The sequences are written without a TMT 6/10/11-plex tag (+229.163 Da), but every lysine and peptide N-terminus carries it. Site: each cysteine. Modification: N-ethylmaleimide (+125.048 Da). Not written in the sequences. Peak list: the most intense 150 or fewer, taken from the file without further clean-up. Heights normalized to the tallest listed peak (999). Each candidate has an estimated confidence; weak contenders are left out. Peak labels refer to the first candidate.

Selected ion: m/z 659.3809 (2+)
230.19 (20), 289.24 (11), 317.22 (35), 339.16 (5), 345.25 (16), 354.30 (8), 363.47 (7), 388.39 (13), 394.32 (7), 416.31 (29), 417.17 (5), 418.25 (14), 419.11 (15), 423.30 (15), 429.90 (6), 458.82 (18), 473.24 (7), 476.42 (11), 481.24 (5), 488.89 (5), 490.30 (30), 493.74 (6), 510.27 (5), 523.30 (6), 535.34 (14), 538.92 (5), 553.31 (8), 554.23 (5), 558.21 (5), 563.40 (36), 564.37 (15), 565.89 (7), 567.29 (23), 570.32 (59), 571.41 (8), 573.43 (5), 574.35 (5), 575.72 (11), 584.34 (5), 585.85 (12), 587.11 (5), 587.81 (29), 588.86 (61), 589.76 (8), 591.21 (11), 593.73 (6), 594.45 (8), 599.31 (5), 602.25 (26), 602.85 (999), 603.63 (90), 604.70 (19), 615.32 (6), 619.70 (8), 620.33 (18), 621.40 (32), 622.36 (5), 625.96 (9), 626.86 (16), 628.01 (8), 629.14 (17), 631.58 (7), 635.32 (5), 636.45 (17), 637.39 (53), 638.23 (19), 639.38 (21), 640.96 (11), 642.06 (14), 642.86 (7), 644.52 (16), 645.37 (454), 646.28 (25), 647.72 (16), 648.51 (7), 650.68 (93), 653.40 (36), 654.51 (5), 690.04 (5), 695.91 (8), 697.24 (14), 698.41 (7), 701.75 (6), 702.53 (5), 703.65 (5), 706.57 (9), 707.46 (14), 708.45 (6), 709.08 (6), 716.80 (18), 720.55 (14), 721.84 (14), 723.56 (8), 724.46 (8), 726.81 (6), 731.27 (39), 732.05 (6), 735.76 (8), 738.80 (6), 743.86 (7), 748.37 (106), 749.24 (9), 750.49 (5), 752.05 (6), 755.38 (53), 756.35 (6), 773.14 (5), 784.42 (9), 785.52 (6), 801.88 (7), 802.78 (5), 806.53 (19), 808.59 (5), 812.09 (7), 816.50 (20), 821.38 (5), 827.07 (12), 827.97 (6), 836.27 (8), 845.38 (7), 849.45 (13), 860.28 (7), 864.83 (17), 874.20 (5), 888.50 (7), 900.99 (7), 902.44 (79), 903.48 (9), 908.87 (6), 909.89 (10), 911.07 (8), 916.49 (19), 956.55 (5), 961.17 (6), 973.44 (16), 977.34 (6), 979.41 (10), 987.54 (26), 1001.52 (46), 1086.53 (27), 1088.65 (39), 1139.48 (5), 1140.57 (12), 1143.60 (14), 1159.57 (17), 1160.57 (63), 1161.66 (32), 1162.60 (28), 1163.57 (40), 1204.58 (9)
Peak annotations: 317.22 = b(1), 416.31 = b(2), 417.17 = b(2) isotope, 563.40 = b(3), 564.37 = b(3) isotope, 570.32 = y(6), 571.41 = y(6) isotope, 602.25 = b(4)-H2O, 650.68 = parent-H2O^2, 731.27 = b(5)-NH3, 748.37 = b(5), 749.24 = b(5) isotope, 755.38 = y(8), 756.35 = y(8) isotope, 902.44 = y(9), 903.48 = y(9) isotope, 987.54 = b(8), 1001.52 = y(10), 1086.53 = b(9)
What it could be:
#1 SVFGQPAAVGR (99%)
Modifications: only the fixed ones
Monoisotopic mass: 1316.7404 Da
Error: +5.2 ppm
Explained intensity: 18%
Bond coverage: 6 of 10
Protein match: Torsin-4A (Tor4a, Q8BH02)
Residues: 155-165
Measured neutral mass: 1316.747 Da
Order not shown by the fragments: G4-Q5, P6-A8, G10-R11

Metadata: The sample under study is from Mus musculus. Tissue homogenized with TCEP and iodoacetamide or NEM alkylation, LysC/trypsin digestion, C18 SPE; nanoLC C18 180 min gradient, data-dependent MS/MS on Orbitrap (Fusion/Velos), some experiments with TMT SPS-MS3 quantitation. The digest was prepared with trypsin. Spectra from LTQ Orbitrap Velos, fragmentation method CID. Fragment m/z values are accurate only to about 0.5.